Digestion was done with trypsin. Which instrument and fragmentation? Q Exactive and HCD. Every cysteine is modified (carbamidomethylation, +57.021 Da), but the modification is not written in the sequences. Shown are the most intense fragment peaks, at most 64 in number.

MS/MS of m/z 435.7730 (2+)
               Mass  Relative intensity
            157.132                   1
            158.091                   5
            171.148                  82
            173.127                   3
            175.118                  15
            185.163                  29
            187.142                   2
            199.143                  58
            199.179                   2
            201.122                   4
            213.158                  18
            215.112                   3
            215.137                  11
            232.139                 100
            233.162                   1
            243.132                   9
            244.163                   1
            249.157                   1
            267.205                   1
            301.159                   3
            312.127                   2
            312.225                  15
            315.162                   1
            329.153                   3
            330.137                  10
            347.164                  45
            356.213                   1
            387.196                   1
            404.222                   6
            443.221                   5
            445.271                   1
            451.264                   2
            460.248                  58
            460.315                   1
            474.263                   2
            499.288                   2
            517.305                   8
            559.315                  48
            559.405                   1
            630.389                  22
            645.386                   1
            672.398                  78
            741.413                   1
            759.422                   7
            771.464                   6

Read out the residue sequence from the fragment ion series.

Given a precursor m/z of 435.7730 and a charge of 2+, the neutral mass equals 869.531 Da.

We read the y series from the C-terminus, starting from water plus a proton (19.018):
y1 175.118: +156.100 = R
y2 232.139: +57.021 = G
y3 347.164: +115.025 = tentatively D
y4 460.248: +113.084 = L/I
y5 559.315: +99.067 = V
y6 672.398: +113.083 = L/I
y7 771.464: +99.066 = V
MH+ minus the last y ion: 99.07 = V

From a start of one proton (1.007), the b ions read from the N-terminal end:
b2 199.143: +198.136 = tentatively V + V
b3 312.225: +113.082 = L/I

What the steps support is VVLVL{115.025}GR; they leave the rest open. I and L are not distinguished.

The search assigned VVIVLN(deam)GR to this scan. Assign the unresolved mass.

N(deam) weighs 115.027, for the gap of 115.025.
Peptide mass: 869.533 Da (calculated).

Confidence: 0.99
Peak assignments:
  158.09 y1-17
  171.15 a2
  175.12 y1
  185.16 VI-28 internal
  199.14 b2
  213.16 VI internal
  215.11 y2-17
  232.14 y2
  312.23 b3
  329.15 y3-18
  330.14 y3-17
  347.16 y3
  443.22 y4-17
  460.25 y4
  559.32 y5
  672.40 y6
  771.46 y7